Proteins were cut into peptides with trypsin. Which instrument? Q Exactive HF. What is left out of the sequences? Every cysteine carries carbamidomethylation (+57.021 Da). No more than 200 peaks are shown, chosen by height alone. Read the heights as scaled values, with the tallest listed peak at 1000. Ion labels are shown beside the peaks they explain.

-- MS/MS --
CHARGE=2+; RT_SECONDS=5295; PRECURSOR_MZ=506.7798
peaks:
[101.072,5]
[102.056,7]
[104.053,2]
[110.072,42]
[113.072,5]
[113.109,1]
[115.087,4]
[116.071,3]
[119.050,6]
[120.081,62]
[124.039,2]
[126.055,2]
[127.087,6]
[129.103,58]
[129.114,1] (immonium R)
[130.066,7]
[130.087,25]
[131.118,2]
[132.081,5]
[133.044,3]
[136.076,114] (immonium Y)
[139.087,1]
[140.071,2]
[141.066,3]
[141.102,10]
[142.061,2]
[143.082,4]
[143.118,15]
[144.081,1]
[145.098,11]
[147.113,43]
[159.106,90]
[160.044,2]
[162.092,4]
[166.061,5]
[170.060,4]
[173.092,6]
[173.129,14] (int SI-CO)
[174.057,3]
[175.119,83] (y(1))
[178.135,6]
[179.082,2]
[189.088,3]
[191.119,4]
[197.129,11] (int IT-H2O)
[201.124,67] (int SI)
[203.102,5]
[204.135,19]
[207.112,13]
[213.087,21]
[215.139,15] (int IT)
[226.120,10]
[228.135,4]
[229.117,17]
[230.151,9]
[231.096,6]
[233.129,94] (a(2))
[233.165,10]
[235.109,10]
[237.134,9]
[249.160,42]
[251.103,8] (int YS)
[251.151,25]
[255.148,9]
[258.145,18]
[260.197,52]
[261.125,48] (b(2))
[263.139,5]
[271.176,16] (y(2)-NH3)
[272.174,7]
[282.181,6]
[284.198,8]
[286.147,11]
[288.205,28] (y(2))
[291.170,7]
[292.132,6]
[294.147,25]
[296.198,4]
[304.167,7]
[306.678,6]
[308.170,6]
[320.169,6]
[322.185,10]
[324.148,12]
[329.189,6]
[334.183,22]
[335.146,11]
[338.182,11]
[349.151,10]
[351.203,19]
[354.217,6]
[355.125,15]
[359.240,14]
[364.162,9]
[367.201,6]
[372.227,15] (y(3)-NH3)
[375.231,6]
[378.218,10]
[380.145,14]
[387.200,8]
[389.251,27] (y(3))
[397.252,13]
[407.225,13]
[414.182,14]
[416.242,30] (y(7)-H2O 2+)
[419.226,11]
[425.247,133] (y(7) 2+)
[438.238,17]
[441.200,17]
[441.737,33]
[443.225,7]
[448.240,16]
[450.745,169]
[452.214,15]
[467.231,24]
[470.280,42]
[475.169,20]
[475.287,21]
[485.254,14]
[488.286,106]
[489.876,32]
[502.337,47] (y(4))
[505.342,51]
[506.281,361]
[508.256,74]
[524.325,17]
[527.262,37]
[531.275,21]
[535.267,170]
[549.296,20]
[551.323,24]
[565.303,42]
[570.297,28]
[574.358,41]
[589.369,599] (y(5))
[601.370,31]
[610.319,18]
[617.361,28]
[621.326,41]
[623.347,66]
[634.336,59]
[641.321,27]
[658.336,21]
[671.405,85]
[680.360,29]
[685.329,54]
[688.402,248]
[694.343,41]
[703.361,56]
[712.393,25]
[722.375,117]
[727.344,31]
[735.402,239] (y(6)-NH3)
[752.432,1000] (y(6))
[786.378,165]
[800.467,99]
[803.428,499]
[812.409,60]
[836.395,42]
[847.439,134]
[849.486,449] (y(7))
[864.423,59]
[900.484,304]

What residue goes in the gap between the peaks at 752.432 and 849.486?
Spacing 97.054 -> proline (P), residue mass 97.053.

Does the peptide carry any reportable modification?
No modification to report.

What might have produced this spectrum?
YPYSITLR, near certain, 99%

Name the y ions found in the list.
y1, y2, y3, y4, y5, y6 and y7.

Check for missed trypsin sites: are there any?
No missed sites.

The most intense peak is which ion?
Peak at m/z 752.432, assigned y(6): the last 6 residues (YSITLR), charge 1+.

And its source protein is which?
O-acyltransferase (BN1205_022910, B6KJW9, Toxoplasma gondii), residues 278 to 285.